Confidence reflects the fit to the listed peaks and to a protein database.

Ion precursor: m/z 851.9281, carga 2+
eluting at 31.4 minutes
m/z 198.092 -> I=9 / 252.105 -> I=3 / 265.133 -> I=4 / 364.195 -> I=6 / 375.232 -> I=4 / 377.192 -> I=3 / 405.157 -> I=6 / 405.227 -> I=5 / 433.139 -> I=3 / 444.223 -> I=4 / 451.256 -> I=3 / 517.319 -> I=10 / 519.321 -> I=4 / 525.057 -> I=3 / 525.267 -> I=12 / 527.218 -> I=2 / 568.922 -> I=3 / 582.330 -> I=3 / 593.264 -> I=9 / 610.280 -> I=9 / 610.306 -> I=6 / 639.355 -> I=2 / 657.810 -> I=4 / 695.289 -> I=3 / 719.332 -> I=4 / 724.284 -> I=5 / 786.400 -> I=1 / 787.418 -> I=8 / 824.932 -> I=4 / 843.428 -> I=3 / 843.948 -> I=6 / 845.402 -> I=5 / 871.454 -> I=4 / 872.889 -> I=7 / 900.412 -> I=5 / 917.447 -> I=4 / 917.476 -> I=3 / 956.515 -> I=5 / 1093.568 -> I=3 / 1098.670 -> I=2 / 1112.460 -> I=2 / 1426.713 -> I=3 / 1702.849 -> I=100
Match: NHVVC(cam)HGIPGDWALK
Confidence: 90%
PTMs: carbamidomethylation on C5
Chemical formula: C76H115N23O20S
Theoretical neutral mass: 1701.8409 Da
Precursor error: +0.4 ppm
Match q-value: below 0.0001
Protein: Methionine aminopeptidase (map, A0A0H3C9X3)
Position in protein: 88-102
Labelled peaks: 517.319 -> y4; 786.400 -> y7; 956.515 -> y9; 1093.568 -> y10; 252.105 -> b2; 610.280 -> b5; 917.447 -> b8; 900.412 -> b8-NH3; 843.428 -> precursor-NH3^2; 1702.849 -> precursor

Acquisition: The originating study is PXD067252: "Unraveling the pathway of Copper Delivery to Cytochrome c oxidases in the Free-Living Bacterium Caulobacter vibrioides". The sample derives from Caulobacter vibrioides NA1000. Sample details: strain: NA1000; material: whole cells. Protease used: trypsin. The peptides were measured on timsTOF Pro.